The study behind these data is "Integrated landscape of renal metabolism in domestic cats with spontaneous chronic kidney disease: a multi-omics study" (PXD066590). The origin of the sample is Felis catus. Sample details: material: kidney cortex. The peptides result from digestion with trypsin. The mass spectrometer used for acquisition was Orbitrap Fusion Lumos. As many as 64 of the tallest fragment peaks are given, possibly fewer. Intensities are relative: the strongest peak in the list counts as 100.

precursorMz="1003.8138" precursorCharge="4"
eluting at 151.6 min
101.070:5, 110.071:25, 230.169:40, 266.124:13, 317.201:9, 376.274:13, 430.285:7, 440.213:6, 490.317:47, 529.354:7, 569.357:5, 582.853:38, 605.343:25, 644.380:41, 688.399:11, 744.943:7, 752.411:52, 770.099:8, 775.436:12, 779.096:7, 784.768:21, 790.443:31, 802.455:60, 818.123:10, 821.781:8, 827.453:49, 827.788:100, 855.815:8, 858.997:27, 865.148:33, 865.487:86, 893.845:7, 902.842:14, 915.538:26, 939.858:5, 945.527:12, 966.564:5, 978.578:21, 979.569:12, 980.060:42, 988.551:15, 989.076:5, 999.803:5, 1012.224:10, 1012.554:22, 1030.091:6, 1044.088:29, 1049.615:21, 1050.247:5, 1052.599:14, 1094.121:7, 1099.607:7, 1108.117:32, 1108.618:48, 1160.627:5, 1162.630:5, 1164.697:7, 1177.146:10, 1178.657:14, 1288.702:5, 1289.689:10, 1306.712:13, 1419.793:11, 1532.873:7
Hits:
#1 [+229.1629]-SIVDYK[+229.1629]PNLDLLEQQHQLIQEALIFDNK[+229.1629] | confident
Mods: a TMT 6/10/11-plex tag on the N-terminus, a TMT 6/10/11-plex tag on K6 and a TMT 6/10/11-plex tag on K28
Elemental formula: C174[13C]12H298N41[15N]3O53
Monoisotopic mass: 4011.2290 Da
Precursor error: -0.7 ppm
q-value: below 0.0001
Source protein: Actinin alpha 4 (ACTN4, A0ABI8AA22)
Species: Felis catus
Observed mass: 4011.226 Da
Residues the ladder does not order: Y5-K6, P7-N8
Peak identities: 101.070 is imm(Q); 110.071 is imm(H); 230.169 is intact tag; 266.124 is int QH; 317.201 is b1; 376.274 is y1; 430.285 is b2; 440.213 is int PNLD; 490.317 is y2; 529.354 is b3; 569.357 is int K[+229.1629]PN; 582.853 is b6(2+); 605.343 is y3; 644.380 is b4; 688.399 is b8(2+); 744.943 is b9(2+); 752.411 is y4; 784.768 is b16(3+); 802.455 is b10(2+); 827.453 is b17(3+); 827.788 is b17(3+) iso1; 858.997 is b11(2+); 865.148 is b18(3+); 865.487 is y5; 902.842 is b19(3+); 915.538 is b12(2+); 945.527 is b20(3+); 978.578 is y6; 980.060 is b13(2+); 988.551 is b21(3+); 1012.224 is b22(3+); 1012.554 is b22(3+) iso1; 1044.088 is b14(2+); 1049.615 is y7; 1099.607 is b15-NH3(2+); 1108.117 is b15(2+); 1108.618 is b15(2+) iso1; 1164.697 is b6; 1178.657 is y8; 1288.702 is y9-H2O; 1289.689 is y9-NH3; 1306.712 is y9; 1419.793 is y10; 1532.873 is y11